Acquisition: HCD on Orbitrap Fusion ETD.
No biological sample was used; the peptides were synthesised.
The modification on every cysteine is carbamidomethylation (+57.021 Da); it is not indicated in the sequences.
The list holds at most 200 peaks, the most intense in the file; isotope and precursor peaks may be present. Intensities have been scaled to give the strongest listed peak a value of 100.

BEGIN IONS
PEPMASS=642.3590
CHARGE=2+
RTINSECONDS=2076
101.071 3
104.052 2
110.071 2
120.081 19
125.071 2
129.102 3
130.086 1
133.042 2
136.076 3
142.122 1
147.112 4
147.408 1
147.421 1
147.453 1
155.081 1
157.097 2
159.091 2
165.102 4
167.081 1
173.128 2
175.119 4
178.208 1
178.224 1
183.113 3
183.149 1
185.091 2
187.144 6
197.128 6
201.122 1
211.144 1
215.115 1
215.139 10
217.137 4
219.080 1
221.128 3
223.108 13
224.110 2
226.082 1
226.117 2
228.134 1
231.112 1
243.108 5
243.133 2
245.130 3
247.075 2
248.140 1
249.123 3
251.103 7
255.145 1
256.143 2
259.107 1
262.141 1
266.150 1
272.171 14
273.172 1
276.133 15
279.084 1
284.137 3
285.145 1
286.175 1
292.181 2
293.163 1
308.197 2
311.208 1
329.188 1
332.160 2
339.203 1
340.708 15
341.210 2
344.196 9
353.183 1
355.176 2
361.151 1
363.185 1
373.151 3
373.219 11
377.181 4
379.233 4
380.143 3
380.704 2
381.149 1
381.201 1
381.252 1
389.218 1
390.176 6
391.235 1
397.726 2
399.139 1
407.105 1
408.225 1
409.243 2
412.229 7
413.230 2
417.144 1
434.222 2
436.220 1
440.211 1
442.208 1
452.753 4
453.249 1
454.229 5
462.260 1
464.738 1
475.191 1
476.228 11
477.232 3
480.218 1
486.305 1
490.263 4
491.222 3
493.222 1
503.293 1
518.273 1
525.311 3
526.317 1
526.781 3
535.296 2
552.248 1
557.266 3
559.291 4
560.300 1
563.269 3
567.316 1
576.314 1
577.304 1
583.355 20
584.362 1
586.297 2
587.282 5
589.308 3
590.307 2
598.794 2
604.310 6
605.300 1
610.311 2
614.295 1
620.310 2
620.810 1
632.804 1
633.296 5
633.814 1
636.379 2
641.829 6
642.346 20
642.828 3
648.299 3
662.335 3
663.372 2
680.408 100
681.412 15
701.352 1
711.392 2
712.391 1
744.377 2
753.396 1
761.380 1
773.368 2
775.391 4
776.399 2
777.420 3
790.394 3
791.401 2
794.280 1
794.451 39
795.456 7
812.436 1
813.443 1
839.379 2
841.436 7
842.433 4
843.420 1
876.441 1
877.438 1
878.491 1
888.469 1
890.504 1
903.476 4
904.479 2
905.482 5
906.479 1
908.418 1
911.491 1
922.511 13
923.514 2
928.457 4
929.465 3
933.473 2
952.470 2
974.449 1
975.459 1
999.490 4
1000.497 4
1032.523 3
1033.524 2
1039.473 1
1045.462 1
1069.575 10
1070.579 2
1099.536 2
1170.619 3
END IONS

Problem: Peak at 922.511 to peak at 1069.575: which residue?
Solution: A residue mass of 147.068, that of phenylalanine (F), matches the observed gap of 147.064.

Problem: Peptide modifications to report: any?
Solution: No, there is none to report.

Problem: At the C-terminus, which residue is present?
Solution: R, arginine.

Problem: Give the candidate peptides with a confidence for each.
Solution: ITFQNPPITPR
Estimated confidence: almost certain, 99%

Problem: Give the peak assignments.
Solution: 101.071 (imm. Q), 120.081 (imm. F), 175.119 (y1), 183.149 (int. PI-CO), 187.144 (a2), 197.128 (b2-H2O), 211.144 (int. PI), 215.115 (int. QN-CO), 215.139 (b2), 221.128 (int. TF-CO), 231.112 (int. TF-H2O), 243.108 (int. QN), 248.140 (int. FQ-CO), 249.123 (int. TF), 255.145 (y2-NH3), 272.171 (y2), 273.172 (y2 iso1), 276.133 (int. FQ), 292.181 (y5^2), 308.197 (int. PPI), 340.708 (y6^2), 341.210 (y6^2 iso1), 344.196 (b3-H2O), 373.219 (y3), 377.181 (int. TFQ), 389.218 (y7-NH3^2), 390.176 (int. FQN), 397.726 (y7^2), 409.243 (int. PPIT), 452.753 (y8-H2O^2), 453.249 (y8-H2O^2 iso1), 486.305 (y4), 490.263 (b4), 491.222 (int. TFQN), 526.781 (y9-NH3^2), 535.296 (y9^2), 576.314 (a5), 577.304 (y10-NH3^2), 583.355 (y5), 584.362 (y5 iso1), 586.297 (b5-H2O), 587.282 (b5-NH3), 604.310 (b5), 680.408 (y6), 681.412 (y6 iso1), 777.420 (y7-NH3), 794.451 (y7), 795.456 (y7 iso1), 905.482 (y8-NH3), 906.479 (y8-NH3 iso1), 911.491 (b8), 922.511 (y8), 923.514 (y8 iso1), 1069.575 (y9), 1070.579 (y9 iso1), 1170.619 (y10)

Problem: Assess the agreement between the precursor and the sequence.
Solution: The expected m/z is 642.3590, making the error +0.1 ppm.

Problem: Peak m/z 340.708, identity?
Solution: You are looking at y6^2 at m/z 340.708, which corresponds to the last 6 residues (PPITPR), charge 2+.